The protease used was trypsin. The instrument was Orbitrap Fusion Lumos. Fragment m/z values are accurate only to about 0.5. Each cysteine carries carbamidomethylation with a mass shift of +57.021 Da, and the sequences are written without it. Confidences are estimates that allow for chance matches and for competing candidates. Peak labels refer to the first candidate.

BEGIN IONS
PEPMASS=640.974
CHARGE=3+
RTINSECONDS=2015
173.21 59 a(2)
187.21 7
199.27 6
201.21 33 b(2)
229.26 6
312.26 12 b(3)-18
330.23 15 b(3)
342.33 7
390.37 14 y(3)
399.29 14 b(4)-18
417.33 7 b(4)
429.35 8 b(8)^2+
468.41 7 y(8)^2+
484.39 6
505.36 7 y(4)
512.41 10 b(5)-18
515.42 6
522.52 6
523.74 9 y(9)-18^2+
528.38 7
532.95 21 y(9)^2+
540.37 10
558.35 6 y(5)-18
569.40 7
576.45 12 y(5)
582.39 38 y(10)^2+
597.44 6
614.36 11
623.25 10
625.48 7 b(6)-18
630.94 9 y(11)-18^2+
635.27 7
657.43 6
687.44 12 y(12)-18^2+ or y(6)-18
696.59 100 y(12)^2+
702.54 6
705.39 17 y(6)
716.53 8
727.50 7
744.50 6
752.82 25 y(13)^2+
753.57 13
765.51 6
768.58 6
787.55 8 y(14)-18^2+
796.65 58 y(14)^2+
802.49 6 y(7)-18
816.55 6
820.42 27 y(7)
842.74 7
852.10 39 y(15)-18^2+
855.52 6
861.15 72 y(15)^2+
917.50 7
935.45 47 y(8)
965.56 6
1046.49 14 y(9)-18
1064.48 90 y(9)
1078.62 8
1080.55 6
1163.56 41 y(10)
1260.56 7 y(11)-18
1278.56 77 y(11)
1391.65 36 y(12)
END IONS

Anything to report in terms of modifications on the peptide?
No reportable modification.

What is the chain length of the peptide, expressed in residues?
17 residues in total.

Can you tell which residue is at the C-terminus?
Arginine, i.e. R.

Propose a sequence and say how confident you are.
1) SLESILDVEDDEADKSR, probability 99%

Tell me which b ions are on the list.
b2, b3, b4 and b8.